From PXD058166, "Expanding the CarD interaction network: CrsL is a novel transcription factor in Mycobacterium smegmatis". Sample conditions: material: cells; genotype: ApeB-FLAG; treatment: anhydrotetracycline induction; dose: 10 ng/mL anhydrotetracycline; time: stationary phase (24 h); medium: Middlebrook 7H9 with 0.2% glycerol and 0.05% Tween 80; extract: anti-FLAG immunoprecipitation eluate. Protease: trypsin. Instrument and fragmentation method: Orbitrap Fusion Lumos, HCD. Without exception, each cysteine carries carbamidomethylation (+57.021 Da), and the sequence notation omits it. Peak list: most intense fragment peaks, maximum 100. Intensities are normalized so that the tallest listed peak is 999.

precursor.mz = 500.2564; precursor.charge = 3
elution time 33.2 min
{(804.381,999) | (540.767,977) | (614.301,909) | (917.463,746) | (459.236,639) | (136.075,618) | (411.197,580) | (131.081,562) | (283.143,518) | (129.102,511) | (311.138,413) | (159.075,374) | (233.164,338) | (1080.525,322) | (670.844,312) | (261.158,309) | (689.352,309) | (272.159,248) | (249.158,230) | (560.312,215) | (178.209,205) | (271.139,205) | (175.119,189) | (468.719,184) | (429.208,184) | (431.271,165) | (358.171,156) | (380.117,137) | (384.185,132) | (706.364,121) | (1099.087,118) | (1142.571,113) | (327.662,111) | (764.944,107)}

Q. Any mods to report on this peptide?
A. No modification to report.

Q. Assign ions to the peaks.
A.
  131.081 a2
  136.075 immonium Y
  159.075 b2
  175.119 y1
  233.164 int IF-CO
  261.158 int IF
  272.159 b3
  283.143 int FY-CO
  311.138 int FY
  431.271 y3
  459.236 y7^2
  540.767 y8^2
  560.312 y4
  614.301 y9^2
  670.844 y10^2
  689.352 y5
  706.364 y11^2
  804.381 y6
  917.463 y7
  1080.525 y8

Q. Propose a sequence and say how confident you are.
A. SAIFYLDEEQKR
Posterior probability: 99%

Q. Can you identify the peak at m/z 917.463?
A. The peak at m/z 917.463 comes from y7, that is, the last 7 residues (LDEEQKR), charge 1+.

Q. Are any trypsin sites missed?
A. Yes, 1: after K11.

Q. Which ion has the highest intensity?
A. For m/z 804.381, the assignment is y6: the last 6 residues (DEEQKR), charge 1+.

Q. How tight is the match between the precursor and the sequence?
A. Against the calculated m/z of 500.2561, the error is +0.7 ppm.